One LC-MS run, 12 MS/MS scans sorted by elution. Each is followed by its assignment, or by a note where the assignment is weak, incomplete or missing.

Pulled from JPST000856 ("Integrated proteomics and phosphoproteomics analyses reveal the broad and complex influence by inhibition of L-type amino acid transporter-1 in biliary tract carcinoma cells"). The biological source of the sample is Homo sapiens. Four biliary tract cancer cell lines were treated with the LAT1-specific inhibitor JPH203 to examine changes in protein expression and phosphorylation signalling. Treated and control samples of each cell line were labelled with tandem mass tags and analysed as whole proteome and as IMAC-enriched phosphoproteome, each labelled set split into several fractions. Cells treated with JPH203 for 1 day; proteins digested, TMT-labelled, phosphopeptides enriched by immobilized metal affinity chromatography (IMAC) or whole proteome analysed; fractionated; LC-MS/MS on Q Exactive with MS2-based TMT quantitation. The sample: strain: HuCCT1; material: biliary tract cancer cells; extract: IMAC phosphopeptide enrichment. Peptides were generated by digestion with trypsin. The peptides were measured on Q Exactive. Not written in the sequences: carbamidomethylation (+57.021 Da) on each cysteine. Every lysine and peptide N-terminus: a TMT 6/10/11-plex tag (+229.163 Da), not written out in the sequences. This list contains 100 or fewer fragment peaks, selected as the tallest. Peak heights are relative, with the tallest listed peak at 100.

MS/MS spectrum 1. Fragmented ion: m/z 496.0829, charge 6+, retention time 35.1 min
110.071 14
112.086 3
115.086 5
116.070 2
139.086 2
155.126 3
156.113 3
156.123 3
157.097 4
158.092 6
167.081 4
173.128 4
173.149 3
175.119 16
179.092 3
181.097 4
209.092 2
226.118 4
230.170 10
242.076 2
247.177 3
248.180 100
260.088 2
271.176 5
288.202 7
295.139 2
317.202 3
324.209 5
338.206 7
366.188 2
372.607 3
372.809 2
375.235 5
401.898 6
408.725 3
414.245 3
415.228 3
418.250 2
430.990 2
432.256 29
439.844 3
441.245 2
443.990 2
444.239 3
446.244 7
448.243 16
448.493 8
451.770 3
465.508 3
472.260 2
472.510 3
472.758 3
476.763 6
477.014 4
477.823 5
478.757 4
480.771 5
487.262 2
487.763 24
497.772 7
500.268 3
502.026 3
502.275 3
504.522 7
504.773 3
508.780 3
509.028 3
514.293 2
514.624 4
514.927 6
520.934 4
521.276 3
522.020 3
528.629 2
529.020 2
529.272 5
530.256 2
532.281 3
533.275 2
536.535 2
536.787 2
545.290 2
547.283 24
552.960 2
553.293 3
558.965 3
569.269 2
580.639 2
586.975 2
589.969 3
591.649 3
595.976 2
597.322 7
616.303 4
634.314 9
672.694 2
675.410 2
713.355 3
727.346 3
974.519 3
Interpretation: unassigned

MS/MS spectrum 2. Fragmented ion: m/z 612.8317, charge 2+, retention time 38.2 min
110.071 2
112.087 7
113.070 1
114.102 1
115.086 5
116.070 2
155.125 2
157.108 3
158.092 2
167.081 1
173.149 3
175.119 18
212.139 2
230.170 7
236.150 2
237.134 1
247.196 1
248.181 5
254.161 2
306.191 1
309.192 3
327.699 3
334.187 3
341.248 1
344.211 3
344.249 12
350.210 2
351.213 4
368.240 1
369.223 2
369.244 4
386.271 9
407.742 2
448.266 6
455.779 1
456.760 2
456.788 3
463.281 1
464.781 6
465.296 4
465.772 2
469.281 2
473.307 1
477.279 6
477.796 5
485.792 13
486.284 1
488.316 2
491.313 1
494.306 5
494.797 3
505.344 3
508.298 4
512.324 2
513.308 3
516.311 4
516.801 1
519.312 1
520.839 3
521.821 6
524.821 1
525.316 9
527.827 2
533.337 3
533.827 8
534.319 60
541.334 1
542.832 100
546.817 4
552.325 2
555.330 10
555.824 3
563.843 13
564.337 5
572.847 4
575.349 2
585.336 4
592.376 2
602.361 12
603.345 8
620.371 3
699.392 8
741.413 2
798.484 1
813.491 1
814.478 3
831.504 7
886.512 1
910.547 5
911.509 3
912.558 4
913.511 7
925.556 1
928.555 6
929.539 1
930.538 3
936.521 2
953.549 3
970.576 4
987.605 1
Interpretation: unknown

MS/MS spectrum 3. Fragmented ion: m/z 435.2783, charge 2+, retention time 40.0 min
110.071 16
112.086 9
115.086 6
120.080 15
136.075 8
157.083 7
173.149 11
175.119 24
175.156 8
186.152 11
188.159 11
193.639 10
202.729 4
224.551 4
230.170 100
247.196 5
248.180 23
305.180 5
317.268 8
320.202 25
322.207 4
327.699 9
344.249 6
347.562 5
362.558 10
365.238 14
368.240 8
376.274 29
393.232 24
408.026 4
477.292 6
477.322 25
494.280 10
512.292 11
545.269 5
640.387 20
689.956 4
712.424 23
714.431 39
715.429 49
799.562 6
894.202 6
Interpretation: unknown

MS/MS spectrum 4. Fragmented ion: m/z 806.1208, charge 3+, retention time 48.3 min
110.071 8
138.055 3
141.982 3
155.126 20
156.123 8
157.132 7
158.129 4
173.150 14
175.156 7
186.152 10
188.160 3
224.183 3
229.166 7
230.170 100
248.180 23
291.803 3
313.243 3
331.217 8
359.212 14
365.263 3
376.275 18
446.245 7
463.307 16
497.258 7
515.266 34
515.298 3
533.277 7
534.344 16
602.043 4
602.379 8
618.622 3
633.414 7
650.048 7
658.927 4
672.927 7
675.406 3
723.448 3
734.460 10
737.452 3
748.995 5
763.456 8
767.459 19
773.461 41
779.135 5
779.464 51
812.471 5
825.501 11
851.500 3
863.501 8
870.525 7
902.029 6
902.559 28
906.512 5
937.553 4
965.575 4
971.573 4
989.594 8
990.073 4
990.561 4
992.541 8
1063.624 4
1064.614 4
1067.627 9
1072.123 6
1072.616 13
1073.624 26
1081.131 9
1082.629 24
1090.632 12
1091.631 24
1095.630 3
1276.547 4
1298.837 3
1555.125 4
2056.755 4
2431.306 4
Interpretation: unidentified

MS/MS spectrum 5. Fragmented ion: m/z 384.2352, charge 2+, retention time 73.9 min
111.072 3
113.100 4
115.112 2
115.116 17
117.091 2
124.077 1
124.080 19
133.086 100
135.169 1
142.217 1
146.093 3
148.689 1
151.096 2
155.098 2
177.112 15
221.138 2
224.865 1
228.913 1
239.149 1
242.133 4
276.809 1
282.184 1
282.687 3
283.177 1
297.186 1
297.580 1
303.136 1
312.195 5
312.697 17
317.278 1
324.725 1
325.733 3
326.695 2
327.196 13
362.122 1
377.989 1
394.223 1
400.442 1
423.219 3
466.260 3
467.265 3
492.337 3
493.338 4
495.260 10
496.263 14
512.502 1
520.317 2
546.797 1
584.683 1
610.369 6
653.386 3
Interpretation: unassigned

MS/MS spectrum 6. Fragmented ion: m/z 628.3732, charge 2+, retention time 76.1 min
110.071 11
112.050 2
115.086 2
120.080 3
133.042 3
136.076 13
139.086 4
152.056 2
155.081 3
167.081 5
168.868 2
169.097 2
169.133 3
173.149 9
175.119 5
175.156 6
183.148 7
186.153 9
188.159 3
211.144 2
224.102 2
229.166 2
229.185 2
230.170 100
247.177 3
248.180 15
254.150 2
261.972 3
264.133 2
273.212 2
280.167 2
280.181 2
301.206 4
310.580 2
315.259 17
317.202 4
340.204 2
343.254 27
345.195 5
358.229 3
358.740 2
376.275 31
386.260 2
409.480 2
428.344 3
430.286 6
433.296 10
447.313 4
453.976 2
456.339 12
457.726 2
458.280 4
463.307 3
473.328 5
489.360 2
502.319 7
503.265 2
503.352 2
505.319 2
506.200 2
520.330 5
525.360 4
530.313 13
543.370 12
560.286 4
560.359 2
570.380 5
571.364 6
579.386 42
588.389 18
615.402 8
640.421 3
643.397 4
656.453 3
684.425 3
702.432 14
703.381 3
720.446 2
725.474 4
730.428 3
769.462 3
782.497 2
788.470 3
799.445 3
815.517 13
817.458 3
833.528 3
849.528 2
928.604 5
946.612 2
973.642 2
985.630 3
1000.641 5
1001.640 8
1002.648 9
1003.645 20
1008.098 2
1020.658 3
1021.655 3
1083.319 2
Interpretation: LLSIS[+79.9663]GK (moderate, 70%); LLSLS[+79.9663]GK (very low, 10%)
Leucine and isoleucine cannot be told apart here.
Marked peaks (first sequence):
230.17  intact tag
315.26  a_1
343.25  b_1
376.28  y_1
428.34  a_2
433.30  y_2
456.34  b_2
502.32  y_3-H3PO4
525.36  b_3-H2O
543.37  b_3
579.39  prec-H3PO4++
615.40  y_4-H3PO4
656.45  b_4
702.43  y_5-H3PO4
725.47  b_5-H3PO4
782.50  b_6-H3PO4
815.52  y_6-H3PO4

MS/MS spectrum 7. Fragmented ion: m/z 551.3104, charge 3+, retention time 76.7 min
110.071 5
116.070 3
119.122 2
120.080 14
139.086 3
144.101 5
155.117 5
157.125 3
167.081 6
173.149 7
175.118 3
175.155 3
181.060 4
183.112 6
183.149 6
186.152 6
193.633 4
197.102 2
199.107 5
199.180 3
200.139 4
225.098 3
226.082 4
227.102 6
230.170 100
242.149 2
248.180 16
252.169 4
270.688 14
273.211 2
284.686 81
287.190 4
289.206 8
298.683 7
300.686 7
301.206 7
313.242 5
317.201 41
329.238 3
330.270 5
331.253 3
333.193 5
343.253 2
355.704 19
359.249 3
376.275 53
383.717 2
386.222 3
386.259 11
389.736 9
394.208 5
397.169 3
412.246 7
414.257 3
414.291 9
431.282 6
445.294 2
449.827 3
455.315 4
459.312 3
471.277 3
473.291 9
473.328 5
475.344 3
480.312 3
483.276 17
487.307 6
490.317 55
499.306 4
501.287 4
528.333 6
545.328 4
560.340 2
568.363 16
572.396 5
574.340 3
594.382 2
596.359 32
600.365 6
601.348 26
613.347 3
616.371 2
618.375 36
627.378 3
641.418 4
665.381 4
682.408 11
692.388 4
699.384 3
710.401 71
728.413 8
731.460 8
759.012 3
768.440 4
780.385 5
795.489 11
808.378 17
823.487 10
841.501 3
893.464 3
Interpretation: SPS[+79.9663]LNLLQNK (very high, 98%)
Formula: C64[13C]8H125N16[15N]2O23P | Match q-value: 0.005
Marked peaks:
230.17  intact tag
242.15  int(LQ)
289.21  a_1
317.20  b_1
359.25  y_1-NH3
376.28  y_1
386.26  a_2
414.26  b_2
473.29  y_2-NH3
483.28  b_3-H3PO4
490.32  y_2
596.36  b_4-H3PO4
600.37  y_3-H2O
601.35  y_3-NH3
618.38  y_3
710.40  b_5-H3PO4
731.46  y_4
780.39  a_5
808.38  b_5
823.49  b_6-H3PO4

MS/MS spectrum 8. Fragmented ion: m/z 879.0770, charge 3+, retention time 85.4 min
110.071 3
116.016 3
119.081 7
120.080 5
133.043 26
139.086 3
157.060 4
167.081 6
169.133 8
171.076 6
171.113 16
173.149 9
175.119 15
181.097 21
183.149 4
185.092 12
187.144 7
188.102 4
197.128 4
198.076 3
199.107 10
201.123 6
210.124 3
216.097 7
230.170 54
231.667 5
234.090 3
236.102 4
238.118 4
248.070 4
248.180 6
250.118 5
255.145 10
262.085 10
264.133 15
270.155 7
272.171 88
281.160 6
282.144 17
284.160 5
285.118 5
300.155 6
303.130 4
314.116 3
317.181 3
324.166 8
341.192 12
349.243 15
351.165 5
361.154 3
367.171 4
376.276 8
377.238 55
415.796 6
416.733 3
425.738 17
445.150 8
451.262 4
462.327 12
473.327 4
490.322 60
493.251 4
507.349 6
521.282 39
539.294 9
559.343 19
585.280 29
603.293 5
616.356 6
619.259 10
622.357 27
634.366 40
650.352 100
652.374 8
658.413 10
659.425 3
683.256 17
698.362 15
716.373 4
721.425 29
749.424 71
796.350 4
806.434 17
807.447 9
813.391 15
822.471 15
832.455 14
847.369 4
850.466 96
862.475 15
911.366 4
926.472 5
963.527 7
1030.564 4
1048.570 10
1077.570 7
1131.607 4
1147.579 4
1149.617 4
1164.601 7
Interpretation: FICVTPTTCSNTIDLPM[+15.9949]S[+79.9663]PR (very high, 99%)
Formula: C106[13C]4H181N27[15N]O38PS3 | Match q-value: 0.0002
Marked peaks:
120.08  Imm-F
133.04  Imm-C(cam)
171.11  int(TP-CO)
175.12  y_1
181.10  int(TP-H2O)
188.10  int(NT-CO)
199.11  int(TP)
201.12  int(VT)
216.10  int(NT)
230.17  intact tag
234.09  int(TC-CO)
248.07  int(CS)
255.15  y_2-NH3
262.09  int(TC)
272.17  y_2
282.14  int(TPT-H2O)
285.12  int(SNT-H2O)
300.16  int(TPT)
303.13  int(SNT)
341.19  y_3-H3PO4
349.24  a_1
361.15  int(CVT)
377.24  b_1
462.33  a_2
490.32  b_2
585.28  y_5-H3PO4
619.26  y_5-CH4SO
622.36  a_3
650.35  b_3
683.26  y_5
698.36  y_6-H3PO4
721.43  a_4
749.42  b_4
813.39  y_7-H3PO4
822.47  a_5
832.46  b_5-H2O
847.37  y_7-CH4SO
850.47  b_5
911.37  y_7
926.47  y_8-H3PO4
1030.56  b_7-H2O
1048.57  b_7
1131.61  b_8-H2O
1149.62  b_8

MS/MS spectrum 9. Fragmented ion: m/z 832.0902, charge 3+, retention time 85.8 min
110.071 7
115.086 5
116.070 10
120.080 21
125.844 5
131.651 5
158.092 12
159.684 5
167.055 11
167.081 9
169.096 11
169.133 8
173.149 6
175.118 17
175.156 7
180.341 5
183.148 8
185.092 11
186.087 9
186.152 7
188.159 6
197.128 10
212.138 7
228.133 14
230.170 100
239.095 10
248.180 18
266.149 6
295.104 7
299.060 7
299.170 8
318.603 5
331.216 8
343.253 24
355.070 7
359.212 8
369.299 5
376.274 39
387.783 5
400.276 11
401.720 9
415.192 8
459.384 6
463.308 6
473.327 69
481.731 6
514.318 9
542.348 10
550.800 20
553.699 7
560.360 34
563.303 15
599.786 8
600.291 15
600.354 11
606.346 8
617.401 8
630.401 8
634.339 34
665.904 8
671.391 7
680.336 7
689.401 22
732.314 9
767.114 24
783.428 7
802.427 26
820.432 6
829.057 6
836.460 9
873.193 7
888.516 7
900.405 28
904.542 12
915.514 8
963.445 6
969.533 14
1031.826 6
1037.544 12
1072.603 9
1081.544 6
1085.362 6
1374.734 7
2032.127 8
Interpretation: unassigned

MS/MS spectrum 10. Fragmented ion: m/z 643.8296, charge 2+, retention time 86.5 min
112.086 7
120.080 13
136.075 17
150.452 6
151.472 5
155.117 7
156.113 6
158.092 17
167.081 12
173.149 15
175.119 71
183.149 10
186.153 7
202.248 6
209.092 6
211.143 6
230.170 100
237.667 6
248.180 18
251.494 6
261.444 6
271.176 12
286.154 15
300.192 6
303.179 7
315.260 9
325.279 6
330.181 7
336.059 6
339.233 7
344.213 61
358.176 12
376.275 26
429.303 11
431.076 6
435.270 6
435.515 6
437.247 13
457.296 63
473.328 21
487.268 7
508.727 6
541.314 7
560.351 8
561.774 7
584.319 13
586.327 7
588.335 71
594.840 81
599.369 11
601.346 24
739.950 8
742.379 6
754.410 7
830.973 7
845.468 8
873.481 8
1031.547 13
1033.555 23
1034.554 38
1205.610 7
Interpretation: NLMPS[+79.9663]FIR (moderate, 65%)
Marked peaks:
112.09  Imm-R-NH3
120.08  Imm-F
158.09  y_1-NH3
175.12  y_1
230.17  intact tag
271.18  y_2-NH3
344.21  b_1
429.30  a_2
435.27  y_3
457.30  b_2
588.34  b_3
594.84  prec-H3PO4++
601.35  y_5-H3PO4
754.41  b_5-H3PO4
845.47  y_7-H3PO4

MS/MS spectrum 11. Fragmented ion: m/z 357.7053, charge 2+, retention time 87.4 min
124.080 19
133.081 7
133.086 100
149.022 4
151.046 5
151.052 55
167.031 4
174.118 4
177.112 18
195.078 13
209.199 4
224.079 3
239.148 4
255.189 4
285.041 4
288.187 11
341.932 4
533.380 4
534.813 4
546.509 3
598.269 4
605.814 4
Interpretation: unknown

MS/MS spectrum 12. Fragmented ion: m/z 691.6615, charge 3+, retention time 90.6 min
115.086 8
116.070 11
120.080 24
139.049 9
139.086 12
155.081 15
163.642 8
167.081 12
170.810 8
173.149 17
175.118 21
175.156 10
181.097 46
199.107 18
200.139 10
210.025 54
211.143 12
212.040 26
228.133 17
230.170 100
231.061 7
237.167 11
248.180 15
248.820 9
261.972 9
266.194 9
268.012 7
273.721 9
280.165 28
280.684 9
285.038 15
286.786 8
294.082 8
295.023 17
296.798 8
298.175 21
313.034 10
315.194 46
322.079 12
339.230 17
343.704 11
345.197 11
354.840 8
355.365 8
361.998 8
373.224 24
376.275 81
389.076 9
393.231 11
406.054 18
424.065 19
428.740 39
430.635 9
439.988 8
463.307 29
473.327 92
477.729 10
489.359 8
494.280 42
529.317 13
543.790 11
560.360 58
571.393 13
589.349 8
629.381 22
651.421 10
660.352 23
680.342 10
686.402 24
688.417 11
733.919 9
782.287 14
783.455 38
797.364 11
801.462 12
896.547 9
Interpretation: no confident match